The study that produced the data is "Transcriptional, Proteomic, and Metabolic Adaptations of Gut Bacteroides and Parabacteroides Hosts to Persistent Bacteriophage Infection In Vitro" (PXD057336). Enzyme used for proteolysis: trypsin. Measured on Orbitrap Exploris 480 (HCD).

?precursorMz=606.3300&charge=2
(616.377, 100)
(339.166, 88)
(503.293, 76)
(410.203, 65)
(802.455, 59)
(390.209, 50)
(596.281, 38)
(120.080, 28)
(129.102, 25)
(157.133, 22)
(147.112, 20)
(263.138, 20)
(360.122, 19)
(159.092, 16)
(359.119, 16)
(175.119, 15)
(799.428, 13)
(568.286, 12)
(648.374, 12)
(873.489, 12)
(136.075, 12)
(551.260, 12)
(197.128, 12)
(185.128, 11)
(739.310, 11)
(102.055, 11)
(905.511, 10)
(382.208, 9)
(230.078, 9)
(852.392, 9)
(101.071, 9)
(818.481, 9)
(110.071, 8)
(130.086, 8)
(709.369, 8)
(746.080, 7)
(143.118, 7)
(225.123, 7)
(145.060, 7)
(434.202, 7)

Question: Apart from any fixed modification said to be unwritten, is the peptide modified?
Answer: Yes; cyclisation to pyroglutamate on the N-terminus.

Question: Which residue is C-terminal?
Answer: R, arginine.

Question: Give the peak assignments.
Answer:
175.119  y1
390.209  y3
503.293  y4
616.377  y5
802.455  y6
873.489  y7
225.123  b2
339.166  b3
410.203  b4
596.281  b5
709.369  b6
197.128  a2
382.208  a4
568.286  a5
101.071  immonium Q
159.092  immonium W

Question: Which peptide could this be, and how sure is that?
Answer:
1) (pyro)-QLNAWIISQR, almost certain

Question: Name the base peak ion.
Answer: m/z 616.377 represents y5, namely the last 5 residues (IISQR), charge 1+.

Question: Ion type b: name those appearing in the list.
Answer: b2, b3, b4, b5 and b6.

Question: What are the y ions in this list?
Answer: y1, y3, y4, y5, y6 and y7.